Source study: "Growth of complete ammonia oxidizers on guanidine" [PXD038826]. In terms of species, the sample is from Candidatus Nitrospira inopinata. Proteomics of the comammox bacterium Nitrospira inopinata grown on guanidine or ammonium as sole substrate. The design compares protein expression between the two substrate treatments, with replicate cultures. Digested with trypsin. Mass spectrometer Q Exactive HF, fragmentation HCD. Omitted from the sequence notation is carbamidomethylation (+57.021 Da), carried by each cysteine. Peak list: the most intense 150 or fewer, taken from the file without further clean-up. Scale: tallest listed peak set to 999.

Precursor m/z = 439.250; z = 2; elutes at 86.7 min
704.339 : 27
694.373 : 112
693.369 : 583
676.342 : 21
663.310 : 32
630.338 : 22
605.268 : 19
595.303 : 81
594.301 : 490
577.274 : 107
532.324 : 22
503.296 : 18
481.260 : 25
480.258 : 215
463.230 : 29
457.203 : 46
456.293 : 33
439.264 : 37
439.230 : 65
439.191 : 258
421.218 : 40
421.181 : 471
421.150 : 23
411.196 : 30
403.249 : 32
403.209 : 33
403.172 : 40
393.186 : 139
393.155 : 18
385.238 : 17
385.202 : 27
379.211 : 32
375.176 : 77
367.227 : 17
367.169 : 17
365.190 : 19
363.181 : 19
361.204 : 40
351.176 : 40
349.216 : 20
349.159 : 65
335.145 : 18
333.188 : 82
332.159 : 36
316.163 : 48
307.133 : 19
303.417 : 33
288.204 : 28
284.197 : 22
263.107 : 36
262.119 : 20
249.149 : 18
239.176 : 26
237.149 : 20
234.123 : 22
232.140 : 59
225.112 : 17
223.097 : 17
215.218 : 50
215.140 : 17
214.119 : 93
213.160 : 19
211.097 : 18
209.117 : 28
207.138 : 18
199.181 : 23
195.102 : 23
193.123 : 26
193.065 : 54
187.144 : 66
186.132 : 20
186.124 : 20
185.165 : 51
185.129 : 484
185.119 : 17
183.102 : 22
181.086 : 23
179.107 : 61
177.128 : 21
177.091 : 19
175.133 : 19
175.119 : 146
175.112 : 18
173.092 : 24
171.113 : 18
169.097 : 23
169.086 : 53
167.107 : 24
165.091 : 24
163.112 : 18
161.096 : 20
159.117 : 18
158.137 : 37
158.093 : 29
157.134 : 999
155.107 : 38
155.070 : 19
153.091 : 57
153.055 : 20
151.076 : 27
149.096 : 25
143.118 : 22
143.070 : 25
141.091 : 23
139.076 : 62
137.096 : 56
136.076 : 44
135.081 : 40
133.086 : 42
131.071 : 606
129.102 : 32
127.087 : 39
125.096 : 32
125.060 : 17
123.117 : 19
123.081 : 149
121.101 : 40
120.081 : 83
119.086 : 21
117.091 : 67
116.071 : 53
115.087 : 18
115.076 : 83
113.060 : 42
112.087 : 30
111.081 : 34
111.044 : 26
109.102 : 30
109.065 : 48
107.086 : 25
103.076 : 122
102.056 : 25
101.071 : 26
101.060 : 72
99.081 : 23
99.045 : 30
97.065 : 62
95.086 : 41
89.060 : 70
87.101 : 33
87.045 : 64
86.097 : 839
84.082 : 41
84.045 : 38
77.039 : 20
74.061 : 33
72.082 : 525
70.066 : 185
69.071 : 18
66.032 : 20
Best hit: AIVNFTGR (prob. 0.99)
Mods: none
Formula: C39H64N12O11
Intensity explained: 49%
Cleavages seen: 6 of 7
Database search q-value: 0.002
Protein match: Uncharacterized protein (NITINOP_1606, A0A0S4KRE2)
Position in protein: 129-136
Order not fixed by the main ion series: A1-I2
Marked peaks:
72.082 → V immonium
74.061 → T immonium
86.097 → L/I immonium
87.101 → L/I immonium isotope
112.087 → R-NH3 immonium
120.081 → F immonium
157.134 → a2
158.093 → y1-NH3
158.137 → a2 isotope
175.119 → y1
185.129 → b2
185.165 → internal IV-CO
186.124 → internal VN-CO
186.132 → b2 isotope
213.160 → internal IV
214.119 → internal VN
232.140 → y2
234.123 → internal NF-CO
262.119 → internal NF
284.197 → b3
316.163 → y3-NH3
333.188 → y3
463.230 → y4-NH3
480.258 → y4
481.260 → y4 isotope
577.274 → y5-NH3
594.301 → y5
595.303 → y5 isotope
676.342 → y6-NH3
693.369 → y6
694.373 → y6 isotope